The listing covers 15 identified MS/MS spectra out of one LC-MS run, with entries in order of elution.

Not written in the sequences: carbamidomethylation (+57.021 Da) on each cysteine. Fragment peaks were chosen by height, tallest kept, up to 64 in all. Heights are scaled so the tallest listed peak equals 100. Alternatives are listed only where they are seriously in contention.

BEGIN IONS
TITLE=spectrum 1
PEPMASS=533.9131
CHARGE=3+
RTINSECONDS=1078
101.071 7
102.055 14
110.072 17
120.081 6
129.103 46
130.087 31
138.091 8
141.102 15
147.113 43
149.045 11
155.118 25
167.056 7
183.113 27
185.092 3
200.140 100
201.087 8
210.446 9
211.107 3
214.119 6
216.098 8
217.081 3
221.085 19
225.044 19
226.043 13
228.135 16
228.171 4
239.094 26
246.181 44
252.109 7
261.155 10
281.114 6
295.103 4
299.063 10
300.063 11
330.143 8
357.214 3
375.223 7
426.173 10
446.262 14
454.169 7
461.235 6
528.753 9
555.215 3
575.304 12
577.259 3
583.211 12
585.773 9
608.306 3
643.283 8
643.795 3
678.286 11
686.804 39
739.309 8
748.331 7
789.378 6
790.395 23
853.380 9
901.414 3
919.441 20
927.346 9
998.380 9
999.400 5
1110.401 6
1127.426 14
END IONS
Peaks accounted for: 147.113 y1 +K, 246.181 y2 +V, 375.223 y3 +E, 446.262 y4 +A, 575.304 y5 +E, 790.395 y7 +SQ, 919.441 y8 +E, 528.753 y9^2 +H, 585.773 y10^2 +N, 643.283 y11^2 +D, 686.804 y12^2 +S, 228.135 b2 +NL, 129.103 y1-18, 130.087 y1-17, 228.171 y2-18, 357.214 y3-18, 577.259 y10-17^2, 678.286 y12-17^2, 211.107 b2-17, 200.140 a2, 201.087 internal EA, 216.098 internal SQ, 217.081 internal ES, 252.109 internal NH, 454.169 internal SDNH, 101.071 Imm-Q, 102.055 Imm-E, 110.072 Imm-H
Call: NLSDNHESQEAEVK
Est. probability: 0.99
Alternatives: -
Chemical formula: C64H102N20O28
Bonds covered: 11 of 13
Observed mass: 1598.717 Da

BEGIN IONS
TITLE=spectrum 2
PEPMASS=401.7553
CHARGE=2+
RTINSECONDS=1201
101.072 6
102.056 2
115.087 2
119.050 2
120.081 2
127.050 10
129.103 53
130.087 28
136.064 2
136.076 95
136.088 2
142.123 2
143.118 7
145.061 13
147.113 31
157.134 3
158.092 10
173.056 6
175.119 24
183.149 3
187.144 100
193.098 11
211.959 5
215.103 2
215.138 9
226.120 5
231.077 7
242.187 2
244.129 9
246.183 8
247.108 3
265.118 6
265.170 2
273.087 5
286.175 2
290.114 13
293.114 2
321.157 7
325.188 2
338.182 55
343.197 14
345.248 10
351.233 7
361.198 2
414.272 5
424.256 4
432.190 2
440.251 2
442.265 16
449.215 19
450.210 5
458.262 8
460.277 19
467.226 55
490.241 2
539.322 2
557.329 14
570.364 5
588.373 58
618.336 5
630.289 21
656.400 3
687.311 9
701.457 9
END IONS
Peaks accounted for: 147.113 y1 +K, 246.183 y2 +V, 345.248 y3 +V, 460.277 y4 +D, 588.373 y5 +K, 701.457 y6 +L, 351.233 y6^2, 215.138 b2 +TL, 458.262 b4 +KD, 557.329 b5 +V, 656.400 b6 +V, 129.103 y1-18, 130.087 y1-17, 442.265 y4-18, 570.364 y5-18, 286.175 y5-17^2, 440.251 b4-18, 539.322 b5-18, 187.144 a2, 343.197 internal KDV
Call: TLKDVVK
Est. probability: 0.99
Alternatives: -
Chemical formula: C36H67N9O11
Bonds covered: 6 of 6
Observed mass: 801.496 Da

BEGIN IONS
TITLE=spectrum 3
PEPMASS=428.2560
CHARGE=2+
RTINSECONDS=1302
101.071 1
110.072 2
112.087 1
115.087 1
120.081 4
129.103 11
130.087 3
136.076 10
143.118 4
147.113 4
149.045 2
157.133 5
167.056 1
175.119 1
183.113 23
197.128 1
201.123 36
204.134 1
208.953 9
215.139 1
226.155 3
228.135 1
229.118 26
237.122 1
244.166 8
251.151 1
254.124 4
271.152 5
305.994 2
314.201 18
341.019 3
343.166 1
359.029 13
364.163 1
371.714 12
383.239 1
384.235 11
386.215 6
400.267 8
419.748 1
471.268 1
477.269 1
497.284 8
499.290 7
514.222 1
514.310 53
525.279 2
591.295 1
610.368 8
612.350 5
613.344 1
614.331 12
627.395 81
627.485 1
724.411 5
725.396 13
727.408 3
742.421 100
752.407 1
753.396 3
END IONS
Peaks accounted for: 147.113 y1 +K, 244.166 y2 +P, 400.267 y3 +R, 514.310 y4 +N, 627.395 y5 +I, 314.201 y5^2, 742.421 y6 +D, 371.714 y6^2, 229.118 b2 +LD, 612.350 b5 +INR, 129.103 y1-18, 130.087 y1-17, 226.155 y2-18, 383.239 y3-17, 497.284 y4-17, 610.368 y5-17, 724.411 y6-18, 725.396 y6-17, 201.123 a2, 419.748 p-17^2, 228.135 internal IN, 271.152 internal NR, 384.235 internal INR, 112.087 Imm-R-17
Call: LDINRPK
Est. probability: 0.99
Alternatives: -
Chemical formula: C37H66N12O11
Bonds covered: 6 of 6
Observed mass: 854.497 Da

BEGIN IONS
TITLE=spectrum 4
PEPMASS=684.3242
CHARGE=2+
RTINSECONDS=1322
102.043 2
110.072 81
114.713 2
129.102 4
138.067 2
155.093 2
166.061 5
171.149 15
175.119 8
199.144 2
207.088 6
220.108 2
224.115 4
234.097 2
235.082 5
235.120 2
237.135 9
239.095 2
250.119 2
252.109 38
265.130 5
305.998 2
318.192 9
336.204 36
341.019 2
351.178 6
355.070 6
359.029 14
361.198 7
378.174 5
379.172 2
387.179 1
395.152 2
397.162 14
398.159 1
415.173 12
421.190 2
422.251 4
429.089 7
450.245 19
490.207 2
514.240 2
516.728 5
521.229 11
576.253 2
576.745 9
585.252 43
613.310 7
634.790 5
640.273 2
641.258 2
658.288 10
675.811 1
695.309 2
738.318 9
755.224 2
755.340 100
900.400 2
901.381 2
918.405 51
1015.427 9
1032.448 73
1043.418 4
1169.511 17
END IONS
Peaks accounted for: 175.119 y1 +R, 361.198 y2 +W, 521.229 y3 +C, 658.288 y4 +H, 755.340 y5 +P, 378.174 y5^2, 918.405 y6 +Y, 1032.448 y7 +N, 516.728 y7^2, 1169.511 y8 +H, 585.252 y8^2, 634.790 y9^2 +V, 199.144 b2 +VV, 336.204 b3 +H, 450.245 b4 +N, 613.310 b5 +Y, 640.273 y4-18, 641.258 y4-17, 738.318 y5-17, 901.381 y6-17, 1015.427 y7-17, 576.745 y8-17^2, 318.192 b3-18, 171.149 a2, 422.251 a4, 675.811 p-17^2, 224.115 internal HN-28, 235.120 internal PH, 237.135 internal VH, 252.109 internal HN, 351.178 internal VHN, 395.152 internal PHC, 415.173 internal HNY, 514.240 internal VHNY, 110.072 Imm-H
Call: VVHNYPHCWR
Est. probability: 0.99
Alternatives: -
Chemical formula: C62H86N20O14S
Bonds covered: 9 of 9
Observed mass: 1366.634 Da

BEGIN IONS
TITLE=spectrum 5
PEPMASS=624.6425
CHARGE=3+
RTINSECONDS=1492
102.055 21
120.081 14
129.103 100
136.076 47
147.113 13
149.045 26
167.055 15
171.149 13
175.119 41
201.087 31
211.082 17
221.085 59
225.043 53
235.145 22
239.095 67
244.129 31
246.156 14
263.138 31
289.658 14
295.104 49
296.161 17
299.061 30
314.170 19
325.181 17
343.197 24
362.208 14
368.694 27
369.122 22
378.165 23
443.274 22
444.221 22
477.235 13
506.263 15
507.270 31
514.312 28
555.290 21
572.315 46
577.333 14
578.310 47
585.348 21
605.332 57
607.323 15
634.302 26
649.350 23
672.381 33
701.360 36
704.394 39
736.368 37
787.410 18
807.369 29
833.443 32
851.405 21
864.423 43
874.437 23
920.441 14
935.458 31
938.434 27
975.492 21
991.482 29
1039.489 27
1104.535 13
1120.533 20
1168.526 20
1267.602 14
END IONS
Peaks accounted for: 147.113 y1 +K, 507.270 y4 +GM[Oxidation]R, 578.310 y5 +A, 289.658 y5^2, 649.350 y6 +A, 325.181 y6^2, 736.368 y7 +S, 368.694 y7^2, 851.405 y8 +D, 938.434 y9 +S, 1039.489 y10 +T, 1168.526 y11 +E, 1267.602 y12 +V, 634.302 y12^2, 244.129 b2 +KD, 343.197 b3 +V, 506.263 b4 +Y, 605.332 b5 +V, 704.394 b6 +V, 833.443 b7 +E, 129.103 y1-18, 443.274 y4-64, 514.312 y5-64, 585.348 y6-64, 672.381 y7-64, 787.410 y8-64, 874.437 y9-64, 920.441 y9-18, 975.492 y10-64, 1104.535 y11-64, 577.333 a5, 362.208 internal VYV, 378.165 internal DVY, 477.235 internal DVYV, 102.055 Imm-E, 136.076 Imm-Y
Call: KDVYVVETSDSAAGM[Oxidation]RK
Est. probability: 0.99
Alternatives: -
Chemical formula: C78H130N22O29S
Bonds covered: 13 of 16
Observed mass: 1870.906 Da

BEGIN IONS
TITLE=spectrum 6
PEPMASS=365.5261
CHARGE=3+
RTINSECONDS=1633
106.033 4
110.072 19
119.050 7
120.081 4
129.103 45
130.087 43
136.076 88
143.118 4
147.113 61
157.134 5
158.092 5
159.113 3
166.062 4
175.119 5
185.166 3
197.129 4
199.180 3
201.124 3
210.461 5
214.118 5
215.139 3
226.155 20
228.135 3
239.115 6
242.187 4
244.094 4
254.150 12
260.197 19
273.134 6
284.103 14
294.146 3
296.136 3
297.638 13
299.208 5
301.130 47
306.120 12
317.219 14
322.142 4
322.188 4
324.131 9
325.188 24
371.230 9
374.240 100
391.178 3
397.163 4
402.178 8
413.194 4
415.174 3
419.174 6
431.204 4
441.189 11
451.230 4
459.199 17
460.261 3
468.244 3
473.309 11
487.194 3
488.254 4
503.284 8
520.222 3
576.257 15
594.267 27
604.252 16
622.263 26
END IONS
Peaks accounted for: 147.113 y1 +K, 260.197 y2 +L, 317.219 y3 +G, 159.113 y3^2, 374.240 y4 +G, 473.309 y5 +V, 301.130 b2 +YH, 402.178 b3 +T, 459.199 b4 +G, 622.263 b5 +Y, 129.103 y1-18, 130.087 y1-17, 242.187 y2-18, 299.208 y3-18, 441.189 b4-18, 604.252 b5-18, 273.134 a2, 431.204 a4, 594.267 a5, 214.118 internal VGG, 228.135 internal GGL, 239.115 internal HT, 296.136 internal HTG, 322.142 internal TGY, 110.072 Imm-H, 136.076 Imm-Y
Call: YHTGYVGGLK
Est. probability: 0.99
Alternatives: -
Chemical formula: C51H75N13O14
Bonds covered: 8 of 9
Observed mass: 1093.556 Da

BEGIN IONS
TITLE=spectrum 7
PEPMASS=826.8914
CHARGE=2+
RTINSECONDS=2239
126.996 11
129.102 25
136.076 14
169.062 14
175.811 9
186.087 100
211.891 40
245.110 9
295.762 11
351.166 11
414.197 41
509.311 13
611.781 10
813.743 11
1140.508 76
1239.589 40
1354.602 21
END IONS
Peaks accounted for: 509.311 y4, 1140.508 y10, 1239.589 y11 +V, 1354.602 y12 +D, 186.087 b2 +AN, 414.197 b4 +LD, 129.102 y1-18, 611.781 y11-17^2, 169.062 b2-17
Call: ANLDVGNETDDFSKK
Est. probability: 0.90
Alternatives: -
Chemical formula: C69H109N19O28
Bonds covered: 5 of 14
Observed mass: 1651.768 Da

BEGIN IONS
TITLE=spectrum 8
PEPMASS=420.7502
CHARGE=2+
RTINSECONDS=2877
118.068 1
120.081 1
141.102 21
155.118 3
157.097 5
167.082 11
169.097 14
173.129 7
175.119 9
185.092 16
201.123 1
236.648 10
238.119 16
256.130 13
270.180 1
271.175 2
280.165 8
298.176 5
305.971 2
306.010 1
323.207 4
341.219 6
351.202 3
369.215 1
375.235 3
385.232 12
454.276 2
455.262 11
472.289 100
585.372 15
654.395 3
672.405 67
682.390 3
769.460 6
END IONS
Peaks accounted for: 175.119 y1 +R, 375.235 y3 +SL, 472.289 y4 +P, 236.648 y4^2, 585.372 y5 +I, 672.405 y6 +S, 769.460 y7 +P, 385.232 y7^2, 169.097 b2 +AP, 256.130 b3 +S, 369.215 b4 +I, 271.175 y2-17, 454.276 y4-18, 455.262 y4-17, 654.395 y6-18, 238.119 b3-18, 351.202 b4-18, 141.102 a2, 341.219 a4, 157.097 internal PS-28, 167.082 internal PS-18, 173.129 internal SI-28, 185.092 internal PS, 201.123 internal SI, 280.165 internal PSI-18, 298.176 internal PSI
Call: APSIPSLR
Est. probability: 0.99
Alternatives: -
Chemical formula: C37H65N11O11
Bonds covered: 6 of 7
Observed mass: 839.486 Da

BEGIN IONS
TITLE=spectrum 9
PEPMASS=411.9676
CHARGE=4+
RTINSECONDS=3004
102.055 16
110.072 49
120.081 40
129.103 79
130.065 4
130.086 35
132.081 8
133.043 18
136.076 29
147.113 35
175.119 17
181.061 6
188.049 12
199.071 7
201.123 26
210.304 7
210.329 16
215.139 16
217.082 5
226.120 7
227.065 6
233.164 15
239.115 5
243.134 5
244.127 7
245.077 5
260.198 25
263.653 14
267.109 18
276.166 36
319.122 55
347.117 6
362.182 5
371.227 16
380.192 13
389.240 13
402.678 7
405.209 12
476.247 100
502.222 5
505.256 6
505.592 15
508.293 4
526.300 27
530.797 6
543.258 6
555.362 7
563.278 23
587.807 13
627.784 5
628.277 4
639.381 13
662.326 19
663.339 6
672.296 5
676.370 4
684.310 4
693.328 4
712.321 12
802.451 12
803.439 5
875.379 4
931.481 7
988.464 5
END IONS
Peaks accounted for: 147.113 y1 +K, 260.198 y2 +L, 389.240 y3 +E, 526.300 y4 +H, 263.653 y4^2, 639.381 y5 +L, 802.451 y6 +Y, 931.481 y7 +E, 587.807 y9^2 +DK, 243.134 b2 +IE, 693.328 b11^2, 129.103 y1-18, 130.086 y1-17, 371.227 y3-18, 508.293 y4-18, 988.464 b8-18, 215.139 a2, 362.182 internal LHE-18, 380.192 internal LHE, 543.258 internal EYLH, 102.055 Imm-E, 110.072 Imm-H, 136.076 Imm-Y
Call: IEDLDKEYLHELK
Est. probability: 0.99
Alternatives: -
Chemical formula: C74H117N17O25
Bonds covered: 9 of 12
Observed mass: 1643.841 Da

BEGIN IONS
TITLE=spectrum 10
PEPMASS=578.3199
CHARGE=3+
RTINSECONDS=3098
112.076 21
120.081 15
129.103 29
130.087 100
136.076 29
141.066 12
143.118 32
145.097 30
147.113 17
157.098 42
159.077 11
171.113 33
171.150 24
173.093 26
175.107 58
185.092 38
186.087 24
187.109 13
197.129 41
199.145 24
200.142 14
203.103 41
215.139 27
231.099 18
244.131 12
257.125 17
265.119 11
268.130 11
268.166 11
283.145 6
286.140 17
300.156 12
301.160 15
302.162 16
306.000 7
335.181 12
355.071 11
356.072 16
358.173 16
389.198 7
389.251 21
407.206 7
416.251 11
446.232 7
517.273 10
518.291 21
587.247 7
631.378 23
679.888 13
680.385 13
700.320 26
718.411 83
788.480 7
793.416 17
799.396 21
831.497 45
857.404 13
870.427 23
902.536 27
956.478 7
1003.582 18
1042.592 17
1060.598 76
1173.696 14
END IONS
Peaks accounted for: 147.113 y1 +K, 389.251 y3 +NK, 518.291 y4 +E, 631.378 y5 +L, 718.411 y6 +S, 831.497 y7 +L, 416.251 y7^2, 902.536 y8 +A, 1003.582 y9 +T, 1060.598 y10 +G, 1173.696 y11 +L, 679.888 y13^2 +AN, 203.103 b2 +TT, 129.103 y1-18, 130.087 y1-17, 1042.592 y10-18, 185.092 b2-18, 286.140 b3-18, 175.107 a2, 141.066 internal GT-18, 143.118 internal LG-28, 145.097 internal TA-28, 159.077 internal GT, 171.113 internal LG, 173.093 internal TA, 186.087 internal AN, 244.131 internal TAA, 257.125 internal AAN, 358.173 internal TAAN, 680.385 y13^2 iso1
Call: TTTAANLGTALSLENKK
Est. probability: 0.99
Alternatives: -
Chemical formula: C73H129N21O27
Bonds covered: 12 of 16
Observed mass: 1731.938 Da

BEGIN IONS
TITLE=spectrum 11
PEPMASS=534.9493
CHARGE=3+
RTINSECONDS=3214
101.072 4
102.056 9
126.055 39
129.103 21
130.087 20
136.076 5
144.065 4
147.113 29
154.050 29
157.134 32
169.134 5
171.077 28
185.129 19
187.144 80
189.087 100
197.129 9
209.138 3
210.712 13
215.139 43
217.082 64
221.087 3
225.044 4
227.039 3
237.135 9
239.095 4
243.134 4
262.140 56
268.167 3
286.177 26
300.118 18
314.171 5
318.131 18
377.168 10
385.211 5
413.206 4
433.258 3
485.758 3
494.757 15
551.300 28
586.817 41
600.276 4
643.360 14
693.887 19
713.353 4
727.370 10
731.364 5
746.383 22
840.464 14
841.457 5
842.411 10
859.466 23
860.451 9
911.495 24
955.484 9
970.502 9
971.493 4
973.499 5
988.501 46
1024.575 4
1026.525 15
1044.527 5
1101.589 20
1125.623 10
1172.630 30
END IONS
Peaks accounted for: 147.113 y1 +K, 262.140 y2 +D, 377.168 y3 +D, 189.087 y3^2, 746.383 y6 +NRV, 859.466 y7 +I, 988.501 y8 +E, 494.757 y8^2, 1101.589 y9 +L, 551.300 y9^2, 1172.630 y10 +A, 586.817 y10^2, 643.360 y11^2 +L, 693.887 y12^2 +T, 217.082 b2 +SE, 318.131 b3 +T, 129.103 y1-18, 130.087 y1-17, 841.457 y7-18, 970.502 y8-18, 485.758 y8-18^2, 300.118 b3-18, 413.206 b4-18, 157.134 internal LA-28, 185.129 internal LA, 187.144 internal TL-28, 197.129 internal TL-18, 215.139 internal TL, 243.134 internal LE, 268.167 internal TLA-18, 286.177 internal TLA, 314.171 internal ALE, 102.056 Imm-E
Call: SETLALEINRVDDK
Est. probability: 0.99
Alternatives: -
Chemical formula: C67H115N19O26
Bonds covered: 10 of 13
Observed mass: 1601.826 Da

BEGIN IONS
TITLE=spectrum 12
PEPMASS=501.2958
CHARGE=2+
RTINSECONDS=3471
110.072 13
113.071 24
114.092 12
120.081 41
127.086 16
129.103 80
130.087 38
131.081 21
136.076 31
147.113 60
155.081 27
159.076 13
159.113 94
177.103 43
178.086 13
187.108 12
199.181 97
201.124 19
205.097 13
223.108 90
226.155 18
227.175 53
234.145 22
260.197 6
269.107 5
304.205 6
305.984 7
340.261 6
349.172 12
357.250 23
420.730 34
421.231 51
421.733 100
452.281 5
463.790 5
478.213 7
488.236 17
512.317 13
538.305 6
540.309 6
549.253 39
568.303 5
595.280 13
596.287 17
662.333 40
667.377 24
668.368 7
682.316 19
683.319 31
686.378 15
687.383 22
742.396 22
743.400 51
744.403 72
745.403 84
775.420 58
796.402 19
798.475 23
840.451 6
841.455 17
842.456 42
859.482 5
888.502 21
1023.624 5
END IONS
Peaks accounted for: 147.113 y1 +K, 234.145 y2 +S, 349.172 y3 +D, 478.213 y4 +E, 549.253 y5 +A, 662.333 y6 +L, 775.420 y7 +L, 888.502 y8 +L, 227.175 b2 +IL, 340.261 b3 +L, 129.103 y1-18, 130.087 y1-17, 199.181 a2
Call: ILLLAEDSK
Est. probability: 0.99
Alternatives: -
Chemical formula: C45H80N10O15
Bonds covered: 8 of 8
Observed mass: 1000.577 Da

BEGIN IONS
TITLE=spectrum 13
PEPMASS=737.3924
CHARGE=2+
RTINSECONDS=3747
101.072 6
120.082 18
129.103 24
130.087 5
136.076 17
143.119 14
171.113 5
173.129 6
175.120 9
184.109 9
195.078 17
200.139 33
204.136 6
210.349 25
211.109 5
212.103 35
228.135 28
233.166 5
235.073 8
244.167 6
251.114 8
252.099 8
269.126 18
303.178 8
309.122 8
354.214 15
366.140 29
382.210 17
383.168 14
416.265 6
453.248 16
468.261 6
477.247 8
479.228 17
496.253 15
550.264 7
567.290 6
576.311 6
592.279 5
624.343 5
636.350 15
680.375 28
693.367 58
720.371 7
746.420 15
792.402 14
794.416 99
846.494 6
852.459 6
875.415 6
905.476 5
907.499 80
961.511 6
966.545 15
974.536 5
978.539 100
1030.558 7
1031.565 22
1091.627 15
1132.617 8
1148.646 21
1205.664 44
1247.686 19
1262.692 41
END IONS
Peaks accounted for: 175.120 y1 +R, 303.178 y3 +AG, 416.265 y4 +I, 636.350 y6 +GY, 693.367 y7 +G, 794.416 y8 +T, 907.499 y9 +L, 978.539 y10 +A, 1091.627 y11 +L, 1148.646 y12 +G, 1205.664 y13 +G, 1262.692 y14 +G, 212.103 b2 +NP, 269.126 b3 +G, 383.168 b5 +GG, 496.253 b6 +L, 567.290 b7 +A, 680.375 b8 +L, 961.511 y10-17, 195.078 b2-17, 251.114 b3-18, 252.099 b3-17, 309.122 b4-17, 366.140 b5-17, 479.228 b6-17, 550.264 b7-17, 184.109 a2, 468.261 a6, 143.119 internal GL-28, 171.113 internal GL, 228.135 internal GGL, 382.210 internal PGGGL, 453.248 internal PGGGLA, 136.076 Imm-Y
Call: NPGGGLALTGGYIAGR
Est. probability: 0.99
Alternatives: -
Chemical formula: C64H104N20O20
Bonds covered: 12 of 15
Observed mass: 1472.770 Da

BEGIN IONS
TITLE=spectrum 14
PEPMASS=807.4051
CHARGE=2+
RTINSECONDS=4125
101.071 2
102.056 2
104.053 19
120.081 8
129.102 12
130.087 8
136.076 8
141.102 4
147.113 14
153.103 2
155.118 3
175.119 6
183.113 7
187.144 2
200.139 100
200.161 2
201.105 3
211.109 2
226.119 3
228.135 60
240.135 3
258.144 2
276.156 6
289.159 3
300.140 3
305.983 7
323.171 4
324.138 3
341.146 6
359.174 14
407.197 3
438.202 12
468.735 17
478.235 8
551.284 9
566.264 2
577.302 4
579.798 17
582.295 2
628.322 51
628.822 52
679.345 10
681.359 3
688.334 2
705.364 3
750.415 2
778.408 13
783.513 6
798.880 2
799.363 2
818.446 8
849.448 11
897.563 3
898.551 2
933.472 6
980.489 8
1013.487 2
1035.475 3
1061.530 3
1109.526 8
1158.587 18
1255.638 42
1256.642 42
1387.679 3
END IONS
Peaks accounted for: 147.113 y1 +K, 276.156 y2 +E, 407.197 y3 +M, 478.235 y4 +A, 577.302 y5 +V, 705.364 y6 +Q, 818.446 y7 +I, 933.472 y8 +D, 1061.530 y9 +Q, 1158.587 y10 +P, 579.798 y10^2, 1255.638 y11 +P, 628.322 y11^2, 228.135 b2 +NI, 359.174 b3 +M, 129.102 y1-18, 130.087 y1-17, 258.144 y2-18, 688.334 y6-17, 211.109 b2-17, 200.139 a2, 226.119 internal PQ, 323.171 internal PPQ, 341.146 internal PQD, 438.202 internal PPQD, 551.284 internal PPQDI, 679.345 internal PPQDIQ, 681.359 internal PQDIQV, 101.071 Imm-Q, 102.056 Imm-E, 104.053 Imm-M, 628.822 y11^2 iso1, 1256.642 y11 iso1
Call: NIMPPQDIQVAMEK
Est. probability: 0.99
Alternatives: -
Chemical formula: C69H116N18O22S2
Bonds covered: 12 of 13
Observed mass: 1612.796 Da

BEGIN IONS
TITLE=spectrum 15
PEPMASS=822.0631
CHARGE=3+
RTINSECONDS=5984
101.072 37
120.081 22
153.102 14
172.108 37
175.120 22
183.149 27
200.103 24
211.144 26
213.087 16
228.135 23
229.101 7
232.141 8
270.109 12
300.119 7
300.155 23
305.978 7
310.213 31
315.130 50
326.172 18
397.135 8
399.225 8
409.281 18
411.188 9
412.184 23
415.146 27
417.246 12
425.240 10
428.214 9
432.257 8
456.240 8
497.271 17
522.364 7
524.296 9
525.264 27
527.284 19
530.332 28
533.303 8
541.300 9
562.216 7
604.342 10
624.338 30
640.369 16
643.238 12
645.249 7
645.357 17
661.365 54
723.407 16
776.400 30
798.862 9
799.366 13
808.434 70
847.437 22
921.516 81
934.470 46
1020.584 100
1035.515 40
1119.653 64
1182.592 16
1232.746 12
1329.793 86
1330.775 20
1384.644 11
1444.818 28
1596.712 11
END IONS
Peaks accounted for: 175.120 y1 +R, 417.246 y3 +LE, 530.332 y4 +I, 645.357 y5 +D, 776.400 y6 +M, 847.437 y7 +A, 934.470 y8 +S, 1035.515 y9 +T, 1182.592 y10 +F, 1384.644 y12 +SD, 1596.712 y14 +PD, 798.862 y14^2, 228.135 b2 +VQ, 527.284 b5 +LDA, 640.369 b6 +I, 300.119 internal PDS, 300.155 internal LDA, 415.146 internal PDSD, 428.214 internal QLDA, 562.216 internal PDSDF, 643.238 internal PMPDSD, 101.072 Imm-Q, 120.081 Imm-F, 799.366 y14^2 iso1
Call: VQLDAIPMPDSDFTSAMDILER
Est. probability: 0.99
Alternatives: -
Chemical formula: C106H170N26O37S2
Bonds covered: 14 of 21
Observed mass: 2463.167 Da

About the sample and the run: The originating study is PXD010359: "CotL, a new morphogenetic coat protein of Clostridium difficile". Sample organism: Clostridioides difficile 630. Sample conditions: strain: 630; material: spores; extract: total spore proteins, urea 8 M. Enzyme: trypsin. Instrument used: Q Exactive HF. Fragmentation used: HCD.